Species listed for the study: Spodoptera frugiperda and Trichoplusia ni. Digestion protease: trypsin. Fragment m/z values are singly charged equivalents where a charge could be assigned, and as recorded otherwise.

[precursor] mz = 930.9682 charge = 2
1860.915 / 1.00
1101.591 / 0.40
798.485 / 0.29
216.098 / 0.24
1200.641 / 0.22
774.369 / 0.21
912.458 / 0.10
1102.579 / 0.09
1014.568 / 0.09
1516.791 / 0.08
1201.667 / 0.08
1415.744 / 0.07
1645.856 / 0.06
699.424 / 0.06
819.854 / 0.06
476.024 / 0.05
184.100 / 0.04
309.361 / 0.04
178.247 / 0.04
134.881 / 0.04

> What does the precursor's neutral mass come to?
M = (m/z − 1.00728) × 2 = 1859.922 Da.

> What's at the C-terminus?
The residue is lysine (K).

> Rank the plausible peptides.
SQETSQVSTDVRPLGEK (confidence 0.99)

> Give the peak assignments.
b(2) 216.098 | y(6) 699.424 | y(7) 798.485 | y(9) 1014.568 | y(10) 1101.591 | y(11) 1200.641 | y(13) 1415.744 | y(14) 1516.791 | y(15) 1645.856

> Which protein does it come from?
Mitochondrial import inner membrane translocase subunit Tim21 (LOC113493317, A0A7E5VFH6, Trichoplusia ni), residues 46 to 62.

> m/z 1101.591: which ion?
m/z 1101.591, ion y(10), the last 10 residues (STDVRPLGEK), charge 1+.

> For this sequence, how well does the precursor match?
The m/z calculates to 930.9685, so the error is -0.3 ppm.